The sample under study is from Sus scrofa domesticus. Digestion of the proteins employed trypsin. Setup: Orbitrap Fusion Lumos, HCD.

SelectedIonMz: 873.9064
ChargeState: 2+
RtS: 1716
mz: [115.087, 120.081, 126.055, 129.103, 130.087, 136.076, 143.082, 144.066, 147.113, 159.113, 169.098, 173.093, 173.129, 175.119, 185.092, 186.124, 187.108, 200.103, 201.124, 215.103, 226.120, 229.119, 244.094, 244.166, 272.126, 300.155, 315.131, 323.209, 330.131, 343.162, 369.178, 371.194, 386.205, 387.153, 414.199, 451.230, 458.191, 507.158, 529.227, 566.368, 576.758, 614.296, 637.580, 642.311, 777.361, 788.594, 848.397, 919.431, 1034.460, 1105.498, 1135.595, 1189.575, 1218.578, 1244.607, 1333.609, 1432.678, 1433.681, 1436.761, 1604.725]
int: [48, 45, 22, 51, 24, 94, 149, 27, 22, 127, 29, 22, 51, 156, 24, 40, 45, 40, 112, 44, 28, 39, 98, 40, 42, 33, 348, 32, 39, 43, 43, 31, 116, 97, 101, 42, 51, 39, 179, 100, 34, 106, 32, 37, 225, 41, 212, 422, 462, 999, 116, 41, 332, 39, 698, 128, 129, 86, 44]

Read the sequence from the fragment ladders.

From precursor m/z 873.9064 and charge 2+, the neutral mass comes to 1745.798 Da.

y-ion series, C-terminus onward, starting at 19.018 (water plus a proton):
y1 175.119: +156.101 = R
y3 451.230: +276.111 = a gap that may be E + F (this step gives no order)
y4 614.296: +163.066 = Y
y5 777.361: +163.065 = Y
y6 848.397: +71.036 = A
y7 919.431: +71.034 = A
y8 1034.460: +115.029 = D
y9 1105.498: +71.038 = A
y10 1218.578: +113.080 = L/I
y11 1333.609: +115.031 = D
y12 1432.678: +99.069 = V
y14 1604.725: +172.047 = a gap that may be D + G (this step gives no order)
Subtracting the last y ion from MH+: 142.08 = perhaps A + A

b ions, from the N-terminus, starting at a proton (1.007):
b2 143.082: +142.075 = perhaps A + A
b3 200.103: +57.021 = G
b4 315.131: +115.028 = D
b5 414.199: +99.068 = V
b6 529.227: +115.028 = D
b7 642.311: +113.084 = L/I

Combined: [gap 142.075]GDVDLADAAYY[gap 276.111]R. These steps give only the mass of each gap. Each L may be isoleucine.

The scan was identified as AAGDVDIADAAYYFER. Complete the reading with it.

AA accounts for the 142.075 gap (calc. 142.074).
FE accounts for the 276.111 gap (calc. 276.111).
The whole peptide comes to 1745.790 Da, against 1745.798 measured.

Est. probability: 99%
Assignments:
175.119 y1
451.230 y3
614.296 y4
777.361 y5
848.397 y6
919.431 y7
1034.460 y8
1105.498 y9
1218.578 y10
1333.609 y11
1432.678 y12
1604.725 y14
143.082 b2
200.103 b3
315.131 b4
414.199 b5
529.227 b6
642.311 b7
115.087 a2
386.205 a5
187.108 internal-DV-CO
201.124 internal-DI-CO
215.103 internal-DV
229.119 internal-DI
244.094 internal-AGD
272.126 internal-GDV
300.155 internal-DIA
330.131 internal-DVD
343.162 internal-AGDV
371.194 internal-IADA
387.153 internal-GDVD
120.081 immonium F
136.076 immonium Y
1433.681 y12 M+1